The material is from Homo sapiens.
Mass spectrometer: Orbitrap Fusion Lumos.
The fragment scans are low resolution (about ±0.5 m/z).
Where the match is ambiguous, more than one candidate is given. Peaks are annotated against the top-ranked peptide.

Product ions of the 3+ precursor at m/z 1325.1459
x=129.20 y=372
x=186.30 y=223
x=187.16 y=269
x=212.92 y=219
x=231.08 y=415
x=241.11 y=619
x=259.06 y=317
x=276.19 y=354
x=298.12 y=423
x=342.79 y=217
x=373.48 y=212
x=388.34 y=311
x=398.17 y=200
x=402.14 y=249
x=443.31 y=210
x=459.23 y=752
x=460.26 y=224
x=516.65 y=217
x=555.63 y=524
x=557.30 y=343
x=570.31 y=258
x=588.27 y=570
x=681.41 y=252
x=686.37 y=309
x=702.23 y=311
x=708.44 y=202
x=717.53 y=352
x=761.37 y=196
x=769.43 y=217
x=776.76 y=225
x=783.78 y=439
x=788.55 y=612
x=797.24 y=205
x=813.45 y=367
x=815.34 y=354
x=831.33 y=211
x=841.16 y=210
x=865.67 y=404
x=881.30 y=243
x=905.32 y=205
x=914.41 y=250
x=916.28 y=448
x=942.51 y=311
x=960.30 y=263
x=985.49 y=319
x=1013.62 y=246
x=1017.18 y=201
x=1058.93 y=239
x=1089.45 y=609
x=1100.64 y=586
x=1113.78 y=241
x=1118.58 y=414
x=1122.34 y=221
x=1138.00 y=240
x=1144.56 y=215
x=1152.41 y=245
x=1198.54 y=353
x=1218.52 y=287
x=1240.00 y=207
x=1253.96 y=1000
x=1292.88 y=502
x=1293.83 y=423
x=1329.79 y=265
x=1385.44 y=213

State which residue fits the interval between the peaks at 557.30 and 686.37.
Taking the difference yields 129.07, in agreement with glutamate (E), residue mass 129.04.

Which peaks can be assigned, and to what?
276.19,y2 +EK
443.31,y3 +S[Phospho]
557.30,y5 +GG
686.37,y6 +E
815.34,y7 +E
776.76,y14^2+
259.06,b2 +EE
831.33,b7
1218.52,b10 +EEE
1240.00,b21^2+
129.20,y1-H2O
402.14,y4-H3PO4
459.23,y5-H3PO4
588.27,y6-H3PO4
797.24,y7-H2O
1198.54,y11-H3PO4
914.41,y17-H3PO4^2+
1329.79,y24-H3PO4^2+
241.11,b2-H2O
1138.00,b19-H2O^2+
231.08,a2
702.23,b6 or b12^2+
960.30,b16^2+ or b8
1089.45,b9 or b18^2+
1292.88,precursor-H3PO4^3+
460.26,y5-H3PO4 iso1

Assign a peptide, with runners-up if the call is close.
EEEGEKEEEEGQEEEEEEDEGAKS[Phospho]DQAEEGGS[Phospho]EK
Confidence: very high, 99%